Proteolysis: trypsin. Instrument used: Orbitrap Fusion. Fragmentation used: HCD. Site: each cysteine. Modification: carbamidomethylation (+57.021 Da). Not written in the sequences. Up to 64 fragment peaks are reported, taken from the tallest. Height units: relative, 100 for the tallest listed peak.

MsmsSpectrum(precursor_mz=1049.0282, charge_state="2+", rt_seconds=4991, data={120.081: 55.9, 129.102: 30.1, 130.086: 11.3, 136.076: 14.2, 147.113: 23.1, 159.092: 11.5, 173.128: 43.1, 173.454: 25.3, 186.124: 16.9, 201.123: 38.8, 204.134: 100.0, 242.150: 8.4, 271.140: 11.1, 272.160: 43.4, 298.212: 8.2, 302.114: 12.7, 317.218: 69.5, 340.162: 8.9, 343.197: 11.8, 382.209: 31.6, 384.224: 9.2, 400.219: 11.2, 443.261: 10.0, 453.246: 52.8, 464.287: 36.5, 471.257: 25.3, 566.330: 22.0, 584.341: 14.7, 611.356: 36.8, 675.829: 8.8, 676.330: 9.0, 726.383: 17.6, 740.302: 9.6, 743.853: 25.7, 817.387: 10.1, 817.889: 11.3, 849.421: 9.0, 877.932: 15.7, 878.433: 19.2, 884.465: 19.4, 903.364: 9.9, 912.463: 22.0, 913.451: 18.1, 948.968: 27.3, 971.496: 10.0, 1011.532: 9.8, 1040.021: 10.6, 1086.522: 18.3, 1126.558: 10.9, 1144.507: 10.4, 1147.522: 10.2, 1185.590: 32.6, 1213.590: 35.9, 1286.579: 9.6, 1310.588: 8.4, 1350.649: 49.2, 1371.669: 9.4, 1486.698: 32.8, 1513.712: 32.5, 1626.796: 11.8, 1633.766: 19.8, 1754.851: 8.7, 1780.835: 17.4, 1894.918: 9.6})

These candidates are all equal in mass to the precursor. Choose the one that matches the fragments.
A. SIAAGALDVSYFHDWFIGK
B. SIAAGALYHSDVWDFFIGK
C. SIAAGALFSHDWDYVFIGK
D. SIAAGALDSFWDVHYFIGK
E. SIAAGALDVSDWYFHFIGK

Option: B; peptide: SIAAGALYHSDVWDFFIGK.

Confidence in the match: 99%
Assigned peaks: immonium F (120.08) | y1-18 (129.10) | y1-17 (130.09) | immonium Y (136.08) | y1 (147.11) | immonium W (159.09) | a2 (173.13) | y2-18 (186.12) | b2 (201.12) | y2 (204.13) | GAL internal (242.15) | AAGA internal (271.14) | b3 (272.16) | WD internal (302.11) | y3 (317.22) | b4 (343.20) | b5-18 (382.21) | b5 (400.22) | a6 (443.26) | b6-18 (453.25) | y4 (464.29) | b6 (471.26) | b7-18 (566.33) | b7 (584.34) | y5 (611.36) | y11(2+) (675.83) | y11(2+) 13C (676.33) | y6 (726.38) | b14(2+) (743.85) | b15(2+) (817.39) | b15(2+) 13C (817.89) | y14(2+) (849.42) | y15(2+) (877.93) | y15(2+) 13C (878.43) | b9 (884.47) | y7 (912.46) | y16(2+) (913.45) | y17(2+) (948.97) | b10 (971.50) | y8 (1011.53) | precursor-18(2+) (1040.02) | b11 (1086.52) | y9 (1126.56) | b12 (1185.59) | y10 (1213.59) | y11 (1350.65) | b13 (1371.67) | b14 (1486.70) | y12 (1513.71) | y13 (1626.80) | b15 (1633.77) | y15 (1754.85) | b16 (1780.84)